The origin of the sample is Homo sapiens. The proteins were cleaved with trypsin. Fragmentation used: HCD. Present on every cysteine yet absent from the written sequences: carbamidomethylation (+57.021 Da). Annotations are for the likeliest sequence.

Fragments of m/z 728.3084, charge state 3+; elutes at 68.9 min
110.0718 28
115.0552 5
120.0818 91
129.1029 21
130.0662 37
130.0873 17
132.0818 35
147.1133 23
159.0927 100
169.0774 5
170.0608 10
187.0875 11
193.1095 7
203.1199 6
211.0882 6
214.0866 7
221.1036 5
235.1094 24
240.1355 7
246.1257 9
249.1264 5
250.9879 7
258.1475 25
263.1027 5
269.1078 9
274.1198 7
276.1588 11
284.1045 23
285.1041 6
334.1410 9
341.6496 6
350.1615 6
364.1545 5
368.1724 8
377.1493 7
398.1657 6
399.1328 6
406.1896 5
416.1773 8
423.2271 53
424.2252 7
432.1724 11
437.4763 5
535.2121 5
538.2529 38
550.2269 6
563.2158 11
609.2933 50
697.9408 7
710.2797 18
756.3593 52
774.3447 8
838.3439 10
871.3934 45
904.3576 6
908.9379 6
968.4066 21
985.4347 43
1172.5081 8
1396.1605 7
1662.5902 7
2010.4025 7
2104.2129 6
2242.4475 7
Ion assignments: imm H = 110.0718, imm F = 120.0818, y1-H2O = 129.1029, y2-NH3++ = 130.0662, y1-NH3 = 130.0873, y1 = 147.1133, imm W = 159.0927, int. DF-CO = 235.1094, int. SW-CO = 246.1257, y2-H2O = 258.1475, int. DF = 263.1027, int. MH = 269.1078, int. SW = 274.1198, y2 = 276.1588, int. HM[Oxidation] = 285.1041, int. DFA = 334.1410, int. NDF = 377.1493, b3-H2O = 398.1657, b3 = 416.1773, y3 = 423.2271, int. HM[Oxidation]F = 432.1724, y4 = 538.2529, b4 = 563.2158, y5 = 609.2933, b5 = 710.2797, y6 = 756.3593, b6-CH4SO = 774.3447, b6 = 838.3439, y7 = 871.3934, y8-NH3 = 968.4066, y8 = 985.4347
Matches: {"FMHM[Oxidation]FQSSWNDFADFEK": 0.80, "FM[Oxidation]HMFQSSWNDFADFEK": 0.20}
The doubt is over which residue is modified.
Neutral mass: 2181.903 Da